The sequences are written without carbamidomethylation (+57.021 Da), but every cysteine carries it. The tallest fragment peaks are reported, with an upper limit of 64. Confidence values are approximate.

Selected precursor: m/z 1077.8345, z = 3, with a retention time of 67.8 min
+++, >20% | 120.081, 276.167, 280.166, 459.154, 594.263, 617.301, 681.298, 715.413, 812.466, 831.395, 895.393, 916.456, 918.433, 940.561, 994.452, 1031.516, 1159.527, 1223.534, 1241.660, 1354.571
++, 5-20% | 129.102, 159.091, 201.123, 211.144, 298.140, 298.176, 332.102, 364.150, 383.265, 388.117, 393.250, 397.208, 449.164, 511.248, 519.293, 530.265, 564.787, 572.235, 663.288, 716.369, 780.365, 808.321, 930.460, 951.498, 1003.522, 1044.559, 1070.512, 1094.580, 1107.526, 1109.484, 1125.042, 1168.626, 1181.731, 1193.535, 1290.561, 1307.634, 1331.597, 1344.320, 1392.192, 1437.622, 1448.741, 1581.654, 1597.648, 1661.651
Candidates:
1. KLMSANASDLPLSIECFMNDVDVSGTM[+15.9949]NR: very strong
PTMs: oxidation on M27
Formula: C133H219N37O48S4
Calculated monoisotopic mass: 3230.4716 Da
Mass error: +3.1 ppm
Matched intensity: 47%
Source protein: Heat shock 70 kDa protein 4 (HSPA4, P34932)
Protein's organism: Homo sapiens
Precursor neutral mass: 3230.482 Da
What each peak is: 594.263 y5 | 681.298 y6 | 780.365 y7 | 895.393 y8 | 994.452 y9 | 1109.484 y10 | 1223.534 y11 | 1354.571 y12 | 1661.651 y14 | 716.369 b7 | 918.433 b9 | 1031.516 b10 | 564.787 b11(2+) | 1241.660 b12 | 530.265 y5-CH4SO | 617.301 y6-CH4SO | 663.288 y6-H2O | 831.395 y8-CH4SO | 1159.527 y11-CH4SO | 930.460 b17-H2O(2+) | 1003.522 a10 | 280.166 internal-PLS-H2O | 298.176 internal-PLS | 120.081 Imm-F
Looks chimeric with: INGCYEALSGGATTEGFEDFTGGIAEWYELKKPPPNLFK [z=4] - 715.413 y6 | 812.466 y7 | 940.561 y8 | 1181.731 y10

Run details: Species sampled: Homo sapiens. Recorded for this sample: clinical group: histologically normal; time: fetal; material: testis; extract: basic reversed-phase peptide fractionation; method: basic reversed-phase fractionation, LTQ Orbitrap Elite; fraction: 19. Protein cleavage by trypsin. Ions fragmented via HCD.